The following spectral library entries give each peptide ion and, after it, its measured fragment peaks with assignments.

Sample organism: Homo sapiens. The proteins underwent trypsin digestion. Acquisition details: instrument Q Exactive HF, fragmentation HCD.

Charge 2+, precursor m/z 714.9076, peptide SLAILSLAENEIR
116.071 ... 22
120.081 ... 38
129.103 ... 24
130.065 ... 44
130.087 ... 15
136.076 ... 100
147.113 ... 31
157.134 ... 11
159.092 ... 41
170.060 ... 11
173.129 ... 22 a2
175.119 ... 27 y1
185.093 ... 14
185.129 ... 10
199.181 ... 15
201.124 ... 40 b2
211.144 ... 14
213.087 ... 13
215.139 ... 15
223.108 ... 13
227.103 ... 10
235.108 ... 10
243.134 ... 11
251.103 ... 16
254.150 ... 14 b3-H2O
260.197 ... 10
261.124 ... 36
272.160 ... 42 b3
279.134 ... 100
283.142 ... 30
289.119 ... 21
307.129 ... 27
326.172 ... 26
333.192 ... 32
342.130 ... 27
354.177 ... 10
358.138 ... 12
376.150 ... 35
385.248 ... 12 b4
394.161 ... 17
427.220 ... 26
446.276 ... 18
455.214 ... 27
540.306 ... 12
565.263 ... 13
568.301 ... 10
658.358 ... 69
724.420 ... 10
731.372 ... 29 y6
741.891 ... 15
751.343 ... 23
759.405 ... 35
836.437 ... 10
844.457 ... 15 y7
864.429 ... 20
872.491 ... 26
931.488 ... 46 y8
977.493 ... 11
985.606 ... 14
1035.554 ... 19
1044.571 ... 38 y9
1122.586 ... 35
1157.662 ... 10 y10
1185.601 ... 11
Certainty: secure, 99%

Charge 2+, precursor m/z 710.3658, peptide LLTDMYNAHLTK
110.072 ... 9 Imm-H
120.081 ... 41
129.103 ... 22 y1-H2O
130.087 ... 11 y1-NH3
136.076 ... 19 Imm-Y
147.113 ... 29 y1
152.020 ... 11
166.123 ... 6
173.056 ... 14
175.119 ... 14
180.015 ... 21
199.181 ... 31 a2
217.082 ... 5
227.176 ... 15 b2
228.171 ... 6
246.181 ... 47
248.160 ... 5 y2
265.104 ... 7
267.149 ... 18
279.098 ... 6
290.146 ... 7
293.099 ... 17
295.144 ... 5
322.187 ... 5
327.166 ... 6
334.052 ... 9
352.063 ... 100
355.162 ... 24
359.265 ... 10
392.168 ... 5
406.111 ... 5
419.142 ... 6
437.152 ... 30
447.137 ... 5
451.131 ... 4
465.148 ... 78
486.202 ... 7
498.303 ... 7 y4
516.242 ... 18
519.190 ... 6
536.222 ... 13
538.274 ... 41
564.217 ... 18
600.340 ... 6
612.372 ... 8
629.327 ... 6
631.311 ... 5
683.388 ... 7 y6
721.400 ... 6
766.388 ... 6
767.389 ... 7
808.441 ... 6
833.320 ... 5
837.419 ... 5
838.425 ... 7
846.451 ... 10 y7
921.515 ... 6
946.405 ... 7
977.490 ... 8 y8
995.484 ... 4
1009.533 ... 4
1092.518 ... 7 y9
1124.520 ... 6
1193.566 ... 15 y10
Certainty: probable, 90%

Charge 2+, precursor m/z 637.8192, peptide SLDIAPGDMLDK
110.072 ... 13
120.081 ... 28
129.103 ... 15 y1-H2O
130.087 ... 12 y1-NH3
136.076 ... 27
137.035 ... 17
139.051 ... 7
147.113 ... 21 y1
149.035 ... 11
167.045 ... 100
169.098 ... 7
169.134 ... 12
173.129 ... 65 a2
175.119 ... 17
197.129 ... 8
199.181 ... 16
201.123 ... 45 b2
215.139 ... 7
219.150 ... 14
228.135 ... 6
229.082 ... 8
229.119 ... 11
247.144 ... 9
251.150 ... 11
260.197 ... 8
262.140 ... 7 y2
263.139 ... 11
270.109 ... 14 internal PGD
272.170 ... 6
310.158 ... 19
312.119 ... 8
316.150 ... 48 b3
322.188 ... 8
338.109 ... 21
364.235 ... 7
387.188 ... 8
401.150 ... 7 internal PGDM
430.279 ... 11
435.272 ... 8
448.203 ... 7
451.191 ... 7
486.237 ... 7
506.265 ... 10 y4
510.341 ... 13
514.233 ... 8 internal PGDML
564.314 ... 11
629.259 ... 15 internal PGDMLD
645.360 ... 7
659.349 ... 14
677.400 ... 7
694.464 ... 13
747.366 ... 10
757.363 ... 17 y7-H2O
758.420 ... 16
765.352 ... 12
775.367 ... 62 y7
823.507 ... 15
831.423 ... 30
846.402 ... 28 y8
954.537 ... 10
1027.486 ... 11
1049.487 ... 7
1074.514 ... 10 y10
1107.658 ... 7
Certainty: secure, 99%

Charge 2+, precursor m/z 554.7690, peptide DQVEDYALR
110.072 ... 44
112.088 ... 13 Imm-R-NH3
120.081 ... 75
129.066 ... 15
129.103 ... 46
130.087 ... 16
133.061 ... 28
136.076 ... 29 Imm-Y
141.102 ... 13
147.113 ... 25
155.082 ... 17
158.092 ... 14 y1-NH3
159.092 ... 10
169.098 ... 10
169.134 ... 12
171.113 ... 10
175.119 ... 94 y1
183.113 ... 9
185.129 ... 24
187.145 ... 9
197.128 ... 10
199.108 ... 10
200.103 ... 29
201.088 ... 14
201.124 ... 24
207.113 ... 26
213.087 ... 16
226.083 ... 12 b2-H2O
226.120 ... 9
227.066 ... 11 b2-NH3
229.119 ... 13
241.082 ... 30
244.093 ... 40 b2
255.145 ... 10
321.155 ... 13
326.171 ... 34
338.182 ... 100
354.167 ... 35
383.205 ... 12
400.231 ... 44
402.236 ... 10
425.241 ... 10
453.235 ... 19
499.289 ... 59
522.306 ... 25 y4
539.307 ... 39
579.329 ... 14
595.371 ... 10
637.333 ... 15 y5
638.375 ... 70
680.375 ... 55
708.406 ... 18
713.435 ... 11
737.446 ... 26
766.375 ... 31 y6
768.410 ... 11
779.444 ... 33
865.442 ... 31 y7
895.418 ... 13
905.529 ... 15
910.486 ... 10
933.518 ... 21
951.530 ... 19
1010.476 ... 13
Certainty: secure, 99%